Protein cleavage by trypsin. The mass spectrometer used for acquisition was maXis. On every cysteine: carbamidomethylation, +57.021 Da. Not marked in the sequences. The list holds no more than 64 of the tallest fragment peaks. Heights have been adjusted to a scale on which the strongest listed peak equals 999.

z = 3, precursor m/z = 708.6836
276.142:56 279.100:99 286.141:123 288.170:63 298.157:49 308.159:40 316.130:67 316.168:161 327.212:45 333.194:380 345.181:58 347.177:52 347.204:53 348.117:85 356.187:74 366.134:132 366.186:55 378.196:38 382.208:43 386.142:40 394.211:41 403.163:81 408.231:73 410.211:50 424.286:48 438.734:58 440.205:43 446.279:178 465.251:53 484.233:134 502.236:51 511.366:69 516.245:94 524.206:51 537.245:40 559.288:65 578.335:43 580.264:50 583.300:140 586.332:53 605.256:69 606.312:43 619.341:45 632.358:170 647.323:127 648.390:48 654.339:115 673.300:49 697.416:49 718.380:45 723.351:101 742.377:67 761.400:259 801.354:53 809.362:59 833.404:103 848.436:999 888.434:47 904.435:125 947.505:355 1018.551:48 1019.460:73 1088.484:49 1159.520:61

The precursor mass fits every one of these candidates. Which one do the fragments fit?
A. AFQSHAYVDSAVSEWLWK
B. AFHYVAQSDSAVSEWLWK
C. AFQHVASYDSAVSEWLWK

Answer: C
b and y ions matched in the spectrum: 10 for A, 9 for B and 13 for C.

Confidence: confident
Fragment matches: internal-YD (279.10) | internal-EW (316.13) | y2-NH3 (316.17) | y2 (333.19) | internal-SAVS (345.18) | b3 (347.18) | internal-SYD (366.13) | internal-SEW (403.16) | y3 (446.28) | y7-H2O^2+ (465.25) | b4 (484.23) | internal-SEWL (516.25) | b11-H2O^2+ (580.26) | b5 (583.30) | y4 (632.36) | b6 (654.34) | y5 (761.40) | y6 (848.44) | b8 (904.44) | y7 (947.51) | y8 (1018.55) | b9 (1019.46) | b10-H2O (1088.48) | b11-H2O (1159.52)